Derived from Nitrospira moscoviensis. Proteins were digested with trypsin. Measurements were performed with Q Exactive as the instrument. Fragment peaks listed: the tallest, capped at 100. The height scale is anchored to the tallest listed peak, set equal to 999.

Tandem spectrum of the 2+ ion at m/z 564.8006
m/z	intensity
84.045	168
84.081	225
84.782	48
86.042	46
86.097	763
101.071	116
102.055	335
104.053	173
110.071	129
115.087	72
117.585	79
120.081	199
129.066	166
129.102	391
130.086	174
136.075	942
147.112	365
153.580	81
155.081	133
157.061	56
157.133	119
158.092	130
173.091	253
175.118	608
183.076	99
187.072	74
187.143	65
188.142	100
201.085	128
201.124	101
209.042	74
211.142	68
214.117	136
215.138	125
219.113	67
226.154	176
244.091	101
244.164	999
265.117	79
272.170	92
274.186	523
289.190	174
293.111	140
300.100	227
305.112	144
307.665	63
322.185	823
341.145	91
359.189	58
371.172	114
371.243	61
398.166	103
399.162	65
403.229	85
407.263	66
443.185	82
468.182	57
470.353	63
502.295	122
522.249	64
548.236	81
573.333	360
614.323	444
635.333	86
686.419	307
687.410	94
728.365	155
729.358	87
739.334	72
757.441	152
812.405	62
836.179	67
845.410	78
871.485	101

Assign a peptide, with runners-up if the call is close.
AGENALAVIDR, secure

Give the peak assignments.
m/z 84.045: immonium E-H2O
m/z 86.097: immonium L/I
m/z 101.071: a2
m/z 102.055: immonium E
m/z 129.066: b2
m/z 158.092: y1-NH3
m/z 175.118: y1
m/z 403.229: y3
m/z 443.185: b5
m/z 502.295: y4
m/z 573.333: y5
m/z 686.419: y6
m/z 871.485: y8

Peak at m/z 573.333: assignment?
At m/z 573.333 the ion is y5, which denotes the last 5 residues (AVIDR), charge 1+.